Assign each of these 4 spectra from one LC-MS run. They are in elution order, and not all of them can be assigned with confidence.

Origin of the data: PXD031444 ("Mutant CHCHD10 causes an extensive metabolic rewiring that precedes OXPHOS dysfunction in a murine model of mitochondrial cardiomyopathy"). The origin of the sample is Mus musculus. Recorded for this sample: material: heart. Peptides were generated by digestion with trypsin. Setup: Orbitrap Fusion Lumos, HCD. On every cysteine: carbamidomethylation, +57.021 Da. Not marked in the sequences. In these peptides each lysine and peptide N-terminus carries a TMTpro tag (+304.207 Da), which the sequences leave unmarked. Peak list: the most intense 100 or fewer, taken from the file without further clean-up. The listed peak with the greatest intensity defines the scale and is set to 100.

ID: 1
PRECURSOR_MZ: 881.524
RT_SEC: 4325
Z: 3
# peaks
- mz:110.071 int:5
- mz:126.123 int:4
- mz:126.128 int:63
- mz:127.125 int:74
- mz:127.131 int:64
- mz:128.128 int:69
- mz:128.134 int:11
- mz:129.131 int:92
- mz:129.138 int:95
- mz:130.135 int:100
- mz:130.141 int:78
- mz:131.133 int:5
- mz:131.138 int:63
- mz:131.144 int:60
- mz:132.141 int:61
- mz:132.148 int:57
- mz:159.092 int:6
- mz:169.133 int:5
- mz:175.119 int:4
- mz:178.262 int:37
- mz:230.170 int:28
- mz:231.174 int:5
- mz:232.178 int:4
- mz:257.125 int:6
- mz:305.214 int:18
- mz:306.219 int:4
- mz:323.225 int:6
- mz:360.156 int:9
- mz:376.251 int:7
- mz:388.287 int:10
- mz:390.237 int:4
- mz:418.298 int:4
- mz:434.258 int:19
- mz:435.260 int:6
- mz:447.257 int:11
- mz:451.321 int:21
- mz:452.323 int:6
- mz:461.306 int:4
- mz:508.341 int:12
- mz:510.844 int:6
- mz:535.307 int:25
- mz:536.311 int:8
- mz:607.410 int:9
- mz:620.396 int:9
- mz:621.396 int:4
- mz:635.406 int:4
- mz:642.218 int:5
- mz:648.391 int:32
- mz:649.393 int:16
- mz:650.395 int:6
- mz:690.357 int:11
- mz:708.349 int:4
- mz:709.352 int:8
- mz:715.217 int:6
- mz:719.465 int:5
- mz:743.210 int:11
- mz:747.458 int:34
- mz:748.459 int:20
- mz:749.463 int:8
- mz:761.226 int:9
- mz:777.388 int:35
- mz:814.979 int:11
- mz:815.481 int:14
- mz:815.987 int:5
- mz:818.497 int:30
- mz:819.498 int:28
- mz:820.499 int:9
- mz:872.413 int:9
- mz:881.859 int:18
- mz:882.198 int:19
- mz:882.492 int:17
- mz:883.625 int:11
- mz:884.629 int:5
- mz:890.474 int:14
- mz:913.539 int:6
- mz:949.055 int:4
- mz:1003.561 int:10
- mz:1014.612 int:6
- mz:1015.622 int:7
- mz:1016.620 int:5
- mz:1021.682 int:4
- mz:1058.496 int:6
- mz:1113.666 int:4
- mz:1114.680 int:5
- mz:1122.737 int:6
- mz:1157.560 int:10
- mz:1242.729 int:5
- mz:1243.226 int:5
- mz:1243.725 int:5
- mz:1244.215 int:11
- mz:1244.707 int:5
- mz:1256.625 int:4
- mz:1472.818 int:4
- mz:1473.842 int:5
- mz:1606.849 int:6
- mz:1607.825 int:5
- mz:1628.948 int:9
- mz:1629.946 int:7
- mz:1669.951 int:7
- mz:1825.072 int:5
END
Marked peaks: 451.321 -> y1, 883.625 -> y2, 510.844 -> y3++, 434.258 -> b1, 535.307 -> b2, 648.391 -> b3, 747.458 -> b4, 818.497 -> b5, 1014.612 -> b7, 620.396 -> a3, 719.465 -> a4, 360.156 -> int PFD, 110.071 -> H immonium, 305.214 -> whole tag, 126.123 -> reporter ion, 126.128 -> reporter ion, 127.125 -> reporter ion, 127.131 -> reporter ion, 128.128 -> reporter ion, 128.134 -> reporter ion, 129.131 -> reporter ion, 129.138 -> reporter ion, 130.135 -> reporter ion, 130.141 -> reporter ion, 131.133 -> reporter ion, 131.138 -> reporter ion, 131.144 -> reporter ion, 132.141 -> reporter ion, 132.148 -> reporter ion, 306.219 -> whole tag isotope, 435.260 -> b1 isotope, 452.323 -> y1 isotope, 536.311 -> b2 isotope, 621.396 -> a3 isotope, 649.393 -> b3 isotope, 650.395 -> b3 2nd isotope, 748.459 -> b4 isotope, 749.463 -> b4 2nd isotope, 819.498 -> b5 isotope, 820.499 -> b5 2nd isotope, 884.629 -> y2 isotope, 1015.622 -> b7 isotope, 1016.620 -> b7 2nd isotope
ID: ETIVAPVPFDFTHKK as its M+1 isotope
Conf.: 99%
Share of listed intensity explained: 72%
Bonds covered: 9 of 14
Species: Mus musculus
Measured neutral mass: 2641.550 Da (M+1 peak)

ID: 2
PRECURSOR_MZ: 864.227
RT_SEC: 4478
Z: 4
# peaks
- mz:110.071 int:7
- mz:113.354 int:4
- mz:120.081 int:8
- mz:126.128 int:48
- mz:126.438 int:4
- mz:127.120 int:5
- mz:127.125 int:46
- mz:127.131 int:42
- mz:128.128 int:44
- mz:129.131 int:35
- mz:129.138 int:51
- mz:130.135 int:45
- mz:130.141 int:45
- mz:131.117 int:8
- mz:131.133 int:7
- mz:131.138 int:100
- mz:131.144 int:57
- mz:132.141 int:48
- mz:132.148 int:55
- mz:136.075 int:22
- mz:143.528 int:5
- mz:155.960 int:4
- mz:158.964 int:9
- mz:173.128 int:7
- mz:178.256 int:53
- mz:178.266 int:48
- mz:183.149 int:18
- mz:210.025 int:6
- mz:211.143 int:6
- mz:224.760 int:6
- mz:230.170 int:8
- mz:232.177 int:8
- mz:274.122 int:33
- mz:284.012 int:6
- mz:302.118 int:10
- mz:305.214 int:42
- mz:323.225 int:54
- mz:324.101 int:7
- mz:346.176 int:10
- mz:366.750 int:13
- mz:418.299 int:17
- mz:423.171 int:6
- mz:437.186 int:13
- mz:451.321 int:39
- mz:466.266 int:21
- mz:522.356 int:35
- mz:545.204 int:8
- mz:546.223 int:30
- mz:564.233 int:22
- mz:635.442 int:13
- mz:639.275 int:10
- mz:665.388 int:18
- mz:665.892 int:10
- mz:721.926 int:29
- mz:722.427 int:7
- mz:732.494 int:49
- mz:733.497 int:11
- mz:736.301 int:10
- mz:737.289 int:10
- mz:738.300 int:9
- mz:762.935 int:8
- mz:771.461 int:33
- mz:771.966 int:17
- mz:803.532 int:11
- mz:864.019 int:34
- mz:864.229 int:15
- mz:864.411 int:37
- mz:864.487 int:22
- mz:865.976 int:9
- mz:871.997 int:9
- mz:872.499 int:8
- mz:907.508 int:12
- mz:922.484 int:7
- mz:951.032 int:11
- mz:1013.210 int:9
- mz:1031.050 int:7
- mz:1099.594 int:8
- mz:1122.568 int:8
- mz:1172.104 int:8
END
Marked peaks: 451.321 -> y1, 522.356 -> y2, 635.442 -> y3, 732.494 -> y4, 366.750 -> y4++, 803.532 -> y5, 665.388 -> b6++, 721.926 -> b7++, 771.461 -> b8++, 871.997 -> b10++, 907.508 -> b11++, 951.032 -> b12++, 1031.050 -> b13++, 136.075 -> Y immonium, 305.214 -> whole tag, 126.128 -> reporter ion, 127.120 -> reporter ion, 127.125 -> reporter ion, 127.131 -> reporter ion, 128.128 -> reporter ion, 129.131 -> reporter ion, 129.138 -> reporter ion, 130.135 -> reporter ion, 130.141 -> reporter ion, 131.133 -> reporter ion, 131.138 -> reporter ion, 131.144 -> reporter ion, 132.141 -> reporter ion, 132.148 -> reporter ion, 665.892 -> b6++ isotope, 722.427 -> b7++ isotope, 733.497 -> y4 isotope, 771.966 -> b8++ isotope, 872.499 -> b10++ isotope
ID: YDNSLKIVSNASCTTNCLAPLAK as its M+1 isotope
Conf.: 95%
Share of listed intensity explained: 61%
Bonds covered: 12 of 22
Measured neutral mass: 3452.879 Da (M+1 peak)

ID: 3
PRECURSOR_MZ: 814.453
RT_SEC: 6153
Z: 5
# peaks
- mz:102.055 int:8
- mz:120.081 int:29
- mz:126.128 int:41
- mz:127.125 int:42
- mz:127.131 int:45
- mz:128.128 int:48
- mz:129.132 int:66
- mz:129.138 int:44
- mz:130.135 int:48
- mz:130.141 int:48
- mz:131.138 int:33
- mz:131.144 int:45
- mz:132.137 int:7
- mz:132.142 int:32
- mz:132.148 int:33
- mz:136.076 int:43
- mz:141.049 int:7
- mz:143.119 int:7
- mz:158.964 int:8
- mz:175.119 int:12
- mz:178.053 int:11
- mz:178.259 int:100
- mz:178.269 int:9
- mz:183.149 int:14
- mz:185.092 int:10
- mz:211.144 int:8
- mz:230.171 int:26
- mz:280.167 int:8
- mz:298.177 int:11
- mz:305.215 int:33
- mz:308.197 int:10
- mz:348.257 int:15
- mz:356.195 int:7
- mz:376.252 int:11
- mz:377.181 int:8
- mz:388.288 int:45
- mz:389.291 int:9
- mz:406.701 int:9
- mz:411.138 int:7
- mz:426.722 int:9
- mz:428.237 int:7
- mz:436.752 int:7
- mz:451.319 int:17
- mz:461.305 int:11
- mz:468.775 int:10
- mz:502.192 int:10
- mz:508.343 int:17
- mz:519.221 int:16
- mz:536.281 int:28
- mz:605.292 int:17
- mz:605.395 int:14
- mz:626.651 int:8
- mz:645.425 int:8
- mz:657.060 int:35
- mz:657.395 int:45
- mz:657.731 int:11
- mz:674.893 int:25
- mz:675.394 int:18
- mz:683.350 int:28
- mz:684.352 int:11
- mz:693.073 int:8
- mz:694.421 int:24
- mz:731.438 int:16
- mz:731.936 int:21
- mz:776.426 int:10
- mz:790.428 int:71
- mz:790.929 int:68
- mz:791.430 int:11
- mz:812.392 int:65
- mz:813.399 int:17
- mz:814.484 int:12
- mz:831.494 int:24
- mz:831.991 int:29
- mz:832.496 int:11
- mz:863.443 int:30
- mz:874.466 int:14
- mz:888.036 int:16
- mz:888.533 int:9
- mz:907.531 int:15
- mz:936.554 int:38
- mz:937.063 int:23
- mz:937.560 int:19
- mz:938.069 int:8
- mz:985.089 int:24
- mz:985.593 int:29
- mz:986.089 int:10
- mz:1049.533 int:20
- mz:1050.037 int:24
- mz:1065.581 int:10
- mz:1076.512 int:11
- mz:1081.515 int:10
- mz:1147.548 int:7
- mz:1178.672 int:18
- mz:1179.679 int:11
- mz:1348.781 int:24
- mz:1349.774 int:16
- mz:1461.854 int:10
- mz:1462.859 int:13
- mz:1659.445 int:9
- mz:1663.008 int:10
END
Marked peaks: 175.119 -> y1, 936.554 -> y5, 468.775 -> y5++, 1065.581 -> y6, 1178.672 -> y7, 1348.781 -> y9, 674.893 -> y9++, 1461.854 -> y10, 731.438 -> y10++, 831.494 -> y12++, 888.036 -> y13++, 985.089 -> y15++, 657.060 -> y15+++, 376.252 -> b1, 536.281 -> b2, 683.350 -> b3, 812.392 -> b4, 1076.512 -> b6, 1147.548 -> b7, 790.428 -> b8++, 1049.533 -> b13++, 348.257 -> a1, 183.149 -> int PI-CO, 185.092 -> int PS, 211.144 -> int PI, 280.167 -> int PIS-H2O, 298.177 -> int PIS, 308.197 -> int PPI, 519.221 -> int PSGYN, 605.395 -> int TAK, 102.055 -> E immonium, 120.081 -> F immonium, 136.076 -> Y immonium, 305.215 -> whole tag, 126.128 -> reporter ion, 127.125 -> reporter ion, 127.131 -> reporter ion, 128.128 -> reporter ion, 129.132 -> reporter ion, 129.138 -> reporter ion, 130.135 -> reporter ion, 130.141 -> reporter ion, 131.138 -> reporter ion, 131.144 -> reporter ion, 132.137 -> reporter ion, 132.142 -> reporter ion, 132.148 -> reporter ion, 657.395 -> y15+++ isotope, 657.731 -> y15+++ 2nd isotope, 675.394 -> y9++ isotope, 684.352 -> b3 isotope, 731.936 -> y10++ isotope, 790.929 -> b8++ isotope, 791.430 -> b8++ 2nd isotope, 813.399 -> b4 isotope, 831.991 -> y12++ isotope, 832.496 -> y12++ 2nd isotope, 888.533 -> y13++ isotope, 937.560 -> y5 isotope, 985.593 -> y15++ isotope, 986.089 -> y15++ 2nd isotope, 1050.037 -> b13++ isotope, 1179.679 -> y7 isotope, 1349.774 -> y9 isotope, 1462.859 -> y10 isotope
ID: ACFEYTAKPSGYNPPISILGILEAEKER as its M+2 isotope
Conf.: 99%
Share of listed intensity explained: 75%
Bonds covered: 16 of 27
Measured neutral mass: 4067.229 Da (M+2 peak)

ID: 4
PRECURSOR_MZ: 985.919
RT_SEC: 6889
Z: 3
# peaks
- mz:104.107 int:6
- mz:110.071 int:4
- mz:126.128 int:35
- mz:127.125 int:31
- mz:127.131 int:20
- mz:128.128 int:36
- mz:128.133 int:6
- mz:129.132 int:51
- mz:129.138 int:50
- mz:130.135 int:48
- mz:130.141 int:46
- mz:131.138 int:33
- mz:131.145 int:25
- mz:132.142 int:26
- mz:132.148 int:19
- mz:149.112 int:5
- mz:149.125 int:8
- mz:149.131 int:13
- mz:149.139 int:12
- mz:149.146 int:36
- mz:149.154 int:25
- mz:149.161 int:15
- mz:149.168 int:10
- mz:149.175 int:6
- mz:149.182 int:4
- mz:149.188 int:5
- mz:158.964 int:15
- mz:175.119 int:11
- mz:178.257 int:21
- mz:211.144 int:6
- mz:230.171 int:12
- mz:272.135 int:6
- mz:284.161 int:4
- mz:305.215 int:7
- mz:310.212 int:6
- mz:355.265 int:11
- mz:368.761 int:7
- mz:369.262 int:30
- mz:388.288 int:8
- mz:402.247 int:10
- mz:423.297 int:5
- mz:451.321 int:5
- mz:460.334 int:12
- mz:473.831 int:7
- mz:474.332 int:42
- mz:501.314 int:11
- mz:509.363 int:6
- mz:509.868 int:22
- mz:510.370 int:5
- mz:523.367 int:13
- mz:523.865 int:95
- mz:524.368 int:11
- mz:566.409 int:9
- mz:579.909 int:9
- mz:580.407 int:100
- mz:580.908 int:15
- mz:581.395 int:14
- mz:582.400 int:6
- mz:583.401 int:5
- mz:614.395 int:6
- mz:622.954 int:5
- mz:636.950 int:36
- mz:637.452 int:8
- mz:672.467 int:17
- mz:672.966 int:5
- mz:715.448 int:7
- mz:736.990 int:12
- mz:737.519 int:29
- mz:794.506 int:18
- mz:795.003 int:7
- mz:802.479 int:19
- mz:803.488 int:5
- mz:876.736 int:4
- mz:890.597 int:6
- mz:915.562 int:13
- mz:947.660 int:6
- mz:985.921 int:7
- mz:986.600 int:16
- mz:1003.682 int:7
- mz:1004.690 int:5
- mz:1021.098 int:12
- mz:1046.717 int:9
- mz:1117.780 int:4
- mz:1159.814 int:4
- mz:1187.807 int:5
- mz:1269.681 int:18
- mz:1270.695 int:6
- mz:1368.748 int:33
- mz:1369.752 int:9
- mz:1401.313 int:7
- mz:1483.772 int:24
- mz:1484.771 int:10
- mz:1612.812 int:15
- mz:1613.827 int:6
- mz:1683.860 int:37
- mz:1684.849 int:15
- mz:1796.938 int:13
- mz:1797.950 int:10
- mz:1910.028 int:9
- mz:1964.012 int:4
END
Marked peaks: 175.119 -> y1, 402.247 -> y3, 501.314 -> y4, 614.395 -> y5, 715.448 -> y6, 802.479 -> y7, 915.562 -> y8, 1269.681 -> y12, 1368.748 -> y13, 1483.772 -> y14, 1612.812 -> y15, 1683.860 -> y16, 1796.938 -> y17, 1910.028 -> y18, 737.519 -> b1, 369.262 -> b1++, 947.660 -> b3, 474.332 -> b3++, 1046.717 -> b4, 523.865 -> b4++, 1159.814 -> b5, 580.407 -> b5++, 636.950 -> b6++, 672.467 -> b7++, 736.990 -> b8++, 794.506 -> b9++, 1021.098 -> b14++, 272.135 -> y2-NH3, 985.921 -> prec+++, 211.144 -> int PL, 310.212 -> int PLV, 423.297 -> int PLVI, 305.215 -> whole tag, 126.128 -> reporter ion, 127.125 -> reporter ion, 127.131 -> reporter ion, 128.128 -> reporter ion, 128.133 -> reporter ion, 129.132 -> reporter ion, 129.138 -> reporter ion, 130.135 -> reporter ion, 130.141 -> reporter ion, 131.138 -> reporter ion, 131.145 -> reporter ion, 132.142 -> reporter ion, 132.148 -> reporter ion, 524.368 -> b4++ isotope, 580.908 -> b5++ isotope, 637.452 -> b6++ isotope, 672.966 -> b7++ isotope, 795.003 -> b9++ isotope, 803.488 -> y7 isotope, 1369.752 -> y13 isotope, 1484.771 -> y14 isotope, 1613.827 -> y15 isotope, 1684.849 -> y16 isotope, 1797.950 -> y17 isotope
ID: KPLVIIAEDVD(-h2o)GEALSTLVLNR
Conf.: 45%
Next best: KPLVIIAEDVDGE(-h2o)ALSTLVLNR [40%]; anything else [15%]
Species: Mus musculus
Measured neutral mass: 2954.735 Da